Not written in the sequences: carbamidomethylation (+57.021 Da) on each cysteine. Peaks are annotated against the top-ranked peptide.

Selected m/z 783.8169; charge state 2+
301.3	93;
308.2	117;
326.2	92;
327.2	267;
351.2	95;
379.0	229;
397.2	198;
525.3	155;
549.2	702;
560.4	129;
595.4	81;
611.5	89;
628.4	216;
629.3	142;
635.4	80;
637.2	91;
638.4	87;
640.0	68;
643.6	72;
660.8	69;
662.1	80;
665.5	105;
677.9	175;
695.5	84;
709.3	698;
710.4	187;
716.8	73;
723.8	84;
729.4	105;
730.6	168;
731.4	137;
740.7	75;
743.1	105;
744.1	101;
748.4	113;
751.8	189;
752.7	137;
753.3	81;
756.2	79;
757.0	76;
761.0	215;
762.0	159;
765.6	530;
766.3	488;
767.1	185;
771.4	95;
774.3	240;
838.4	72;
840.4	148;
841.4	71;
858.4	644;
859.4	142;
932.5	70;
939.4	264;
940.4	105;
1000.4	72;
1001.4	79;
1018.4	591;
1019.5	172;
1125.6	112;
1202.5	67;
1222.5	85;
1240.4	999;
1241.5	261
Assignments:
y5+	549.2
y6+	709.3
y7+	838.4
y8+	939.4
y11+	1240.4
b3+	327.2
b6+	628.4
b7+	729.4
b8+	858.4
b9+	1018.4
b11+	1202.5
b8-H2O+	840.4
b9-H2O+	1000.4
b9-NH3+	1001.4
y6+ isotope	710.4
b8+ isotope	859.4
y8+ isotope	940.4
b9+ isotope	1019.5
y11+ isotope	1241.5
Possible sequences:
* LNVPGM(ox)TECPSCGE [probable]
Modifications: oxidation on M6
Calculated mass: 1565.6160 Da
Error: +2.1 ppm
Share of listed intensity explained: 49%
Cleavages seen: 6 of 13
From protein: Large ribosomal subunit protein bL32 (rpmF, O34687)
Species: Bacillus subtilis
Residues whose order the peaks leave open: L1-V3, P4-M6, P10-S11, C12-E14

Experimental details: Biological source: Bacillus subtilis subsp. subtilis str. 168. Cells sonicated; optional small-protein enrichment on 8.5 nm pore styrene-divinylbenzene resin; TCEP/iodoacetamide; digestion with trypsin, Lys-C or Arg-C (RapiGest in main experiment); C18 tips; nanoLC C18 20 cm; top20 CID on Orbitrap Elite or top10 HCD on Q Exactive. Experimental condition: strain: 168 trp+; material: cells (intracellular proteins); extract: Lys-C digest; method: LTQ Orbitrap Elite, CID. The digesting enzyme was trypsin. Note that fragmentation was by CID. MS2 resolution: low (0.5 m/z tolerance).